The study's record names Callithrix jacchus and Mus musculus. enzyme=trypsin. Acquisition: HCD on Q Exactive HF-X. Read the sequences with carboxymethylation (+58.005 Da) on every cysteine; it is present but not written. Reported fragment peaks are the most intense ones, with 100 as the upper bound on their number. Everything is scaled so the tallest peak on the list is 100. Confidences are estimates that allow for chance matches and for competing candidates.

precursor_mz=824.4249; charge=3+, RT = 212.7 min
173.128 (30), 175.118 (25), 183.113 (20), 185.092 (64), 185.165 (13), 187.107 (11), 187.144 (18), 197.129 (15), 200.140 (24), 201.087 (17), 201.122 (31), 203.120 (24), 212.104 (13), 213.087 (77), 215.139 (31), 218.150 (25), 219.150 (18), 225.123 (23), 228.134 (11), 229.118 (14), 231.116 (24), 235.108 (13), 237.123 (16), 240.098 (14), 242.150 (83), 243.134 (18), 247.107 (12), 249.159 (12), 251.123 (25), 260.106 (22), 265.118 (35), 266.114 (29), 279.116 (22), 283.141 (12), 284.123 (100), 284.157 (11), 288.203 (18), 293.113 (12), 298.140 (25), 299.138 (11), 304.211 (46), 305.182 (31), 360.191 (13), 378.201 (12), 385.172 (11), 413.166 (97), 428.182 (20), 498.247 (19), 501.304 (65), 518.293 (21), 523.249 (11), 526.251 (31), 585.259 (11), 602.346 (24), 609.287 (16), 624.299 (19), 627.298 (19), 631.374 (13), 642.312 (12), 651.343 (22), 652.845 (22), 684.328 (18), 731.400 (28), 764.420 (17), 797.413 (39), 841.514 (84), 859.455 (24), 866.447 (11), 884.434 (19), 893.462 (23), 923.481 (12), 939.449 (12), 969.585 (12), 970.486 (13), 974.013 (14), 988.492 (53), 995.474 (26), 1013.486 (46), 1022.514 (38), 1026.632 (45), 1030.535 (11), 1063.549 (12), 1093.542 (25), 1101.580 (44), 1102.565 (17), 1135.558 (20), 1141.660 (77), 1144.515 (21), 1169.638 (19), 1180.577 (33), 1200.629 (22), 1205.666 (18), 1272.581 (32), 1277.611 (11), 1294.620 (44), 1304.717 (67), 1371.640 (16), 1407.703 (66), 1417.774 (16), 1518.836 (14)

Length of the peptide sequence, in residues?
A total of 23 residues.

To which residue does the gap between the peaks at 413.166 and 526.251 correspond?
The two peaks differ by 113.085; this matches leucine or isoleucine (L/I), residue mass 113.084.

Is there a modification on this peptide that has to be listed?
Yes. Reportable: deamidation on N12.

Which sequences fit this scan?
DPAELTYYTLYN[Deamidated]GKPLLGTAAAK
Probability correct: 99%

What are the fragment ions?
y2 218.150; y6 518.293; y7 631.374; y9 841.514; y11 1026.632; y12 1141.660; y13 1304.717; y15 1518.836; b2 213.087; b3 284.123; b4 413.166; b5 526.251; b6 627.298; y2-H2O 200.140; y2-NH3 201.122; b3-H2O 266.114; b6-H2O 609.287; a2 185.092; a4 385.172; PAE internal 298.140; LTY-H2O internal 360.191; LTY internal 378.201; TYY internal 428.182

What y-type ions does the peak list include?
y2, y6, y7, y9, y11, y12, y13 and y15.

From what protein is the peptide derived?
KIAA1549 like (KIAA1549L, A0A5F4WJC1, Callithrix jacchus), residues 1425 to 1447; number of other genes with the same peptide: 2.